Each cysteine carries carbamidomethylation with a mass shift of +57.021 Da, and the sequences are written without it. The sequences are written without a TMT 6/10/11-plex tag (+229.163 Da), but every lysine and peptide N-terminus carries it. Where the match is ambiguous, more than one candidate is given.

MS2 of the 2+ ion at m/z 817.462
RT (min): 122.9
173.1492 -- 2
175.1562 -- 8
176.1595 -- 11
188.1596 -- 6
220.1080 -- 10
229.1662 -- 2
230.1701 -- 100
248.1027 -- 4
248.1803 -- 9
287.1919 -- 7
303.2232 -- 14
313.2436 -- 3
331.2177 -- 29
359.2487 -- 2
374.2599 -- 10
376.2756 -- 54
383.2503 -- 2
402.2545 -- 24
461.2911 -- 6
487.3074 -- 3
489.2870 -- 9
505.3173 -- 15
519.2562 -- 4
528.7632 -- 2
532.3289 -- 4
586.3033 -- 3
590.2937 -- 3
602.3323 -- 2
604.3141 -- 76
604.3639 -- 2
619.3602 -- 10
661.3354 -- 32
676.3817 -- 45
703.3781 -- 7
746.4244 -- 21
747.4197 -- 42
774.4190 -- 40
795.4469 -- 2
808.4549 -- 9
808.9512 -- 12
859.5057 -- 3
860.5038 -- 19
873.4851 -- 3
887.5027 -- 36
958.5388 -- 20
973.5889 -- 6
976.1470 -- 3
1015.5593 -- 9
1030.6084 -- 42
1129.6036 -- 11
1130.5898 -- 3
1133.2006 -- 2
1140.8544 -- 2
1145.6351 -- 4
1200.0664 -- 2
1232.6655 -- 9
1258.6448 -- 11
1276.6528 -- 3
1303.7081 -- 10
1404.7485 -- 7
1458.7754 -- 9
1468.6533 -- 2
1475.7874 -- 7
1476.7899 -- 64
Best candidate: TASDGLLAGNEK
P(correct): 0.99
Close rivals: none
Modified residues: only the fixed ones; Molecular formula: C64[13C]8H122N16[15N]2O24; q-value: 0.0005; Measured neutral mass: 1632.909 Da; Residues whose order the peaks leave open: none
Fragment assignments:
tag ion	230.1701
a1	303.2232
b1	331.2177
y1-NH3	359.2487
a2	374.2599
y1	376.2756
b2	402.2545
a3	461.2911
y2-H2O	487.3074
b3	489.2870
y2	505.3173
b4-H2O	586.3033
y3-NH3	602.3323
b4	604.3141
y3	619.3602
b5	661.3354
y4	676.3817
a6	746.4244
y5	747.4197
b6	774.4190
precursor-H2O++	808.4549
precursor-NH3++	808.9512
a7	859.5057
y6	860.5038
b7	887.5027
b8	958.5388
y7	973.5889
b9	1015.5593
y8	1030.6084
b10	1129.6036
y9	1145.6351
y10	1232.6655
b11	1258.6448
y11	1303.7081

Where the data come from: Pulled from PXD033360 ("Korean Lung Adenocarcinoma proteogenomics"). Species: Homo sapiens. Sample conditions: material: lung tissue; clinical group: never-smoker lung adenocarcinoma without EGFR or ALK alteration; extract: tryptic peptides, high-pH reversed-phase fraction, global proteome; fraction: 10. The sample was digested using trypsin. Instrument = Q Exactive; fragmentation = HCD.